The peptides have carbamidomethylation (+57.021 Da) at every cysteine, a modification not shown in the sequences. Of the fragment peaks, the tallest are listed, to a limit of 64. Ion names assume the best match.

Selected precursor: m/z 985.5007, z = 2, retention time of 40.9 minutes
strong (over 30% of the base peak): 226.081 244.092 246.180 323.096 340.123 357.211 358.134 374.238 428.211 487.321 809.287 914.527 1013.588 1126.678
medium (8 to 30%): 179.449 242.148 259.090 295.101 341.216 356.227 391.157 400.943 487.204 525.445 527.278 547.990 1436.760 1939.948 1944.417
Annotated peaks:
246.180: y2 +VK
374.238: y3 +Q
487.321: y4 +I
914.527: y8
1013.588: y9 +V
1126.678: y10 +I
244.092: b2 +EN
358.134: b3 +N
356.227: y3-H2O
357.211: y3-NH3
226.081: b2-H2O
340.123: b3-H2O
242.148: internal IQ
259.090: internal EE
341.216: internal VIQ
428.211: internal VEQA
487.204: internal LDEE
Hits:
1) ENNLDEEIVEQAVIQVK [almost certain, 99%]
Modified residues: none
Chemical formula: C84H140N22O32
Calculated monoisotopic mass: 1969.0004 Da
Mass error: -6.9 ppm
Share of listed intensity explained: 71%
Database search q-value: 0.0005
Species: Flavobacterium johnsoniae
Precursor neutral mass: 1968.987 Da

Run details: The material is from Flavobacterium johnsoniae UW101. Sample details: strain: UW101; material: soluble fraction; extract: SDS-PAGE gel bands, trypsin digest. The digestion used trypsin. The peptides were measured on Orbitrap Fusion Lumos.